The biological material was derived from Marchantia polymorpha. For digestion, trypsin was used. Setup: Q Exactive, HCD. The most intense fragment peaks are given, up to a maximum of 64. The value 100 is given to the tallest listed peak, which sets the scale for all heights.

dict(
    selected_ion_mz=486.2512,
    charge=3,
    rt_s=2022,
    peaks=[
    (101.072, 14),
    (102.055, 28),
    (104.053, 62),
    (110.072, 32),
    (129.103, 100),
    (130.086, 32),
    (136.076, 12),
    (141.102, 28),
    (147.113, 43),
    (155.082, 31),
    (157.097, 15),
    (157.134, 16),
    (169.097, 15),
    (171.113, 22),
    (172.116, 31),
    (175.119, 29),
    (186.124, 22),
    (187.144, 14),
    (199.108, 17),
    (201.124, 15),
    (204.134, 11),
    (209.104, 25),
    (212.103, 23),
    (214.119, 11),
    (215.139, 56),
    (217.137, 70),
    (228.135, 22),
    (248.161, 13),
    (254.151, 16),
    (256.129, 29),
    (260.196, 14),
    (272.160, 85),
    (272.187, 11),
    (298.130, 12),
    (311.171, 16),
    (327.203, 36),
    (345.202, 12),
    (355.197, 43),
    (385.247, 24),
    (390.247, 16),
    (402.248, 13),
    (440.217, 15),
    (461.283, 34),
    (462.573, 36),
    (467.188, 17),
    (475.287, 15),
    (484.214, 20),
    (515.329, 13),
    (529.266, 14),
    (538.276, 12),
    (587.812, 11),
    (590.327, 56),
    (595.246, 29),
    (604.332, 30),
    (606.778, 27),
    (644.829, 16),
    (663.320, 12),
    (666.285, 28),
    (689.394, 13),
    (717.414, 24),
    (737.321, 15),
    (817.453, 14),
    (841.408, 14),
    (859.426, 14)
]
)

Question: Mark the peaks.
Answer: 102.055 -> immonium E; 141.102 -> a2; 169.097 -> b2; 175.119 -> y1; 345.202 -> y6++; 390.247 -> y3; 461.283 -> y4; 462.573 -> y13+++; 529.266 -> y10-H2O++; 538.276 -> y10++; 587.812 -> y11++; 590.327 -> y5; 644.829 -> y12++; 689.394 -> y6; 817.453 -> y8

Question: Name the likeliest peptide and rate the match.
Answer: APNVEEGAVEASKR
Posterior probability: 99%